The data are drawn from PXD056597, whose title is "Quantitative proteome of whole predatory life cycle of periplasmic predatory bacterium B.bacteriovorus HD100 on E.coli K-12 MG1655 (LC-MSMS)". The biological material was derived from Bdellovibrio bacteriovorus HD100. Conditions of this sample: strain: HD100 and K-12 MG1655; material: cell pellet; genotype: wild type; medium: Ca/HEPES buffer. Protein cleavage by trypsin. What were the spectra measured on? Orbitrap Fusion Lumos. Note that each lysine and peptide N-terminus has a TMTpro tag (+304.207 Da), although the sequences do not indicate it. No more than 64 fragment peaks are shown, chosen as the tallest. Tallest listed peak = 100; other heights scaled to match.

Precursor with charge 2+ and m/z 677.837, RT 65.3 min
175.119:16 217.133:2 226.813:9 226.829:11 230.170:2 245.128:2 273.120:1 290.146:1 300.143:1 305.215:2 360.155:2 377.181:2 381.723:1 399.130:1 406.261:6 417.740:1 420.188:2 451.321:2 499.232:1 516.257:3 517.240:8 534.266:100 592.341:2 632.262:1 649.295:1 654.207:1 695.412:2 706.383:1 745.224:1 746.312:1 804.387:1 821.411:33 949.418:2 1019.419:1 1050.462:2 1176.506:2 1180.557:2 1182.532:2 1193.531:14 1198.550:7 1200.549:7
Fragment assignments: 175.12 [y1 +R], 290.15 [y2 +D], 534.27 [y4 +PF], 649.30 [y5 +D], 949.42 [y7 +WN], 406.26 [b1 +T], 592.34 [b2 +W], 706.38 [b3 +N], 821.41 [b4 +D], 1180.56 [b7 +PFD], 273.12 [y2-NH3], 420.19 [y3-NH3], 516.26 [y4-H2O], 517.24 [y4-NH3], 632.26 [y5-NH3], 746.31 [y6-NH3], 804.39 [b4-NH3], 217.13 [int(PF-CO)], 245.13 [int(PF)], 360.16 [int(DPF)], 305.22 [intact tag]
Rank 1: TWNDPFDR - 0.99
Mods: only the fixed ones; Calculated mass: 1353.6638 Da; Matched intensity: 73%; Protein match: Putative dehydrogenase (Bd3160, Q6MIJ6); Location: 366-373; Observed mass: 1353.659 Da; Residues whose order the peaks leave open: P5-F6